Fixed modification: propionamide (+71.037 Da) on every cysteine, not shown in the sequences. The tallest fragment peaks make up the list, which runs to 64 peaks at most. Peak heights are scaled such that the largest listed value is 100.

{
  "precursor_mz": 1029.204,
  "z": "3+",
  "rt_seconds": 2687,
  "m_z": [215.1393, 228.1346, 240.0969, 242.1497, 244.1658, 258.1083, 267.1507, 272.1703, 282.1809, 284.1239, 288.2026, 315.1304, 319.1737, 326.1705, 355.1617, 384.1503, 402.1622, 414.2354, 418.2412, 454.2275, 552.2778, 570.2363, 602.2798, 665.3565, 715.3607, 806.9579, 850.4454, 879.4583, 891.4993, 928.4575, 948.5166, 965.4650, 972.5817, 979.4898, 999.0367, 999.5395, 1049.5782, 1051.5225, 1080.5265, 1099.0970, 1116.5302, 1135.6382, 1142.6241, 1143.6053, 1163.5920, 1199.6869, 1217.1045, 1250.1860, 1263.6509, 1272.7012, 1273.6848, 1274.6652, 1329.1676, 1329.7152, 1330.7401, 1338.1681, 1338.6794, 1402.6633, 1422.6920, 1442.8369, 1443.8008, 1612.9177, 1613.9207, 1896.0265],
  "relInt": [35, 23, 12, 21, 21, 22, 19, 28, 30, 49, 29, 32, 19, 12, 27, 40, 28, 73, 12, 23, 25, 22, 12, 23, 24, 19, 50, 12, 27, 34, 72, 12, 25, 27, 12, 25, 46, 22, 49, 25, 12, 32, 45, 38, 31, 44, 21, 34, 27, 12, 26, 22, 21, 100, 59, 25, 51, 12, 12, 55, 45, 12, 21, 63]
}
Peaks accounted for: 319.1737 = y3; 418.2412 = y4; 972.5817 = y9; 1135.6382 = y10; 1272.7012 = y11; 1329.7152 = y12; 665.3565 = y12^2+; 1442.8369 = y13; 1612.9177 = y15; 806.9579 = y15^2+; 1896.0265 = y18; 948.5166 = y18^2+; 999.0367 = y19^2+; 1049.5782 = y20^2+; 1099.0970 = y21^2+; 1142.6241 = y22^2+; 315.1304 = b3; 402.1622 = b4; 384.1503 = b4-H2O; 570.2363 = b5-H2O; 258.1083 = int. ADA; 284.1239 = int. PAD; 355.1617 = int. PADA; 454.2275 = int. PADAV; 999.5395 = y19^2+ 13C; 1613.9207 = y15 13C
Sequence: DAQSWTISVTTPADAVIGHYSLLLQVSGR
Conf.: 0.99
Molecular formula: C137H217N37O44
Explained intensity: 44%
Backbone bonds with an ion: 15 of 28
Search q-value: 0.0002
Observed mass: 3084.590 Da

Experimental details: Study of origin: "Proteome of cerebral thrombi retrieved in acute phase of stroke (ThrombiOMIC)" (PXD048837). The sample originates from Homo sapiens. Sample conditions: material: cerebral thrombus; clinical group: acute ischemic stroke with large vessel occlusion; treatment: mechanical thrombectomy; extract: gel portion 130-40 kDa, in-gel tryptic digest. Cleavage enzyme: trypsin. Tandem mass spectra were obtained on Q Exactive by means of HCD fragmentation.